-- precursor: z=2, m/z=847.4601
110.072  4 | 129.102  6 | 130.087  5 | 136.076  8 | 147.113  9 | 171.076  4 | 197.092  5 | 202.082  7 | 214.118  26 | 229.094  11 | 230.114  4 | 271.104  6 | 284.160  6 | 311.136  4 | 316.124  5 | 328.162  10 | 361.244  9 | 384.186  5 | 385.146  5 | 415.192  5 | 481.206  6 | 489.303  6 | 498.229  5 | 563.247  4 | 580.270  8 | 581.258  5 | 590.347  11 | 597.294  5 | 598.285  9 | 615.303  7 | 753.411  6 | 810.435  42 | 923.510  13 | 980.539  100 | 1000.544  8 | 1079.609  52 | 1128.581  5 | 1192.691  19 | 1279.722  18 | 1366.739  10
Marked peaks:
y9 980.54
y10 1079.61
y7 810.44
b2 214.12
y11 1192.69
y12 1279.72
y8 923.51
y5 590.35
int NN 229.09
b3 328.16
y1 147.11
y3 361.24
b6-NH3 598.29
imm(Y) 136.08
int NS 202.08
b6 615.30
y1-H2O 129.10
y4 489.30
y6 753.41
b2-NH3 197.09
int NNS 316.12
b6-H2O 597.29
b4 415.19
y1-NH3 130.09
b3-NH3 311.14
int TQ 230.11
Best hit: VNNSSLVGLGYTQTLK
Match probability: 0.99
Modifications: none
Calculated mass: 1692.9046 Da
Share of listed intensity explained: 83%
Cleavages seen: 13 of 15
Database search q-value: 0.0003
Source protein: Non-selective voltage-gated ion channel VDAC1 (vdac1, Q6NWC1)
Organism: Danio rerio

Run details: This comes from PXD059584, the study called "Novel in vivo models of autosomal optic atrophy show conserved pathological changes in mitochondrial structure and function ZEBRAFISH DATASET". The analysed material came from Danio rerio. Conditions of this sample: material: larval heads. Digested with trypsin. For these measurements the instrument was Q Exactive. Fragment m/z values are singly charged equivalents where a charge could be assigned, and as recorded otherwise.